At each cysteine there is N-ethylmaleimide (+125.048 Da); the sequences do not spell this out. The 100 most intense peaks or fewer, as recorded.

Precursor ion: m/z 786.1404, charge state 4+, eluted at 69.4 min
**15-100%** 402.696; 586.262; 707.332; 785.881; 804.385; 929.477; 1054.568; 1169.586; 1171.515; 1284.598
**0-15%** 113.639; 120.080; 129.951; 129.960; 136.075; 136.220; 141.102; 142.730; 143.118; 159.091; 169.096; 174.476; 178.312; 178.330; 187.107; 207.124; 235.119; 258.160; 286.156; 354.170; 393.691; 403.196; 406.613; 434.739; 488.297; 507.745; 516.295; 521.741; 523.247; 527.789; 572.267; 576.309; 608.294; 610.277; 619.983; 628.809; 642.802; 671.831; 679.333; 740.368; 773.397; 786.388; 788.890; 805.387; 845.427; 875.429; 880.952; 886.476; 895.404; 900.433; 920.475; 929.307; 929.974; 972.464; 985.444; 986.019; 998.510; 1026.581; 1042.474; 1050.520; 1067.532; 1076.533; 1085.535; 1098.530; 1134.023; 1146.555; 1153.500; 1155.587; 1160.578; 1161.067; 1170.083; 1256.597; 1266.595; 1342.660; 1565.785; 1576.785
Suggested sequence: WVQGHATDFELPALPHPVSSPAPPSSSSSR 0.99
Chemical formula: C140H209N39O44 | Mass error: +0.3 ppm | Matched intensity: 82% | Cleavages seen: 19 of 29 | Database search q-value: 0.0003 | Species: Rhodotorula toruloides | Neutral mass: 3140.532 Da | Order not shown by the fragments: W1-V2, Q3-H5, T7-D8, P17-V18, S26-R30
Marked peaks: 120.080 imm F; 141.102 internal PA-28; 159.091 imm W; 169.096 internal PA; 187.107 internal VS; 207.124 internal PH-28; 235.119 internal PH; 258.160 a2; 286.156 b2; 354.170 y7(2+); 393.691 y8-18(2+); 402.696 y8(2+); 403.196 y8(2+)+i; 516.295 internal PALPH; 521.741 b9(2+); 523.247 y5; 586.262 b10(2+); 608.294 b5; 610.277 y6; 619.983 y19(3+); 642.802 b11(2+); 671.831 y14(2+); 679.333 b6; 707.332 y7; 740.368 y15(2+); 788.890 y16(2+); 804.385 y8; 805.387 y8+i; 845.427 y17(2+); 875.429 y9; 880.952 y18(2+); 895.404 b8; 920.475 y19-18(2+); 929.477 y19(2+); 929.974 y19(2+)+i; 972.464 y10; 986.019 y20(2+); 998.510 b18(2+); 1042.474 b9; 1076.533 b20-18(2+); 1085.535 b20(2+); 1153.500 b10-18; 1160.578 b22-18(2+); 1169.586 b22(2+); 1170.083 b22(2+)+i; 1171.515 b10; 1266.595 b11-18; 1284.598 b11; 1342.660 y14; 1565.785 b14; 1576.785 y16

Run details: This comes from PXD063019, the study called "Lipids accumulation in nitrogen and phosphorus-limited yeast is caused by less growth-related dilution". Species in the dataset: Yarrowia lipolytica and Rhodotorula toruloides. Conditions of this sample: strain: IFO0880; material: cells; method: label-free data-dependent acquisition, Orbitrap Fusion Lumos. For digestion, trypsin was used. Note that fragmentation was by HCD.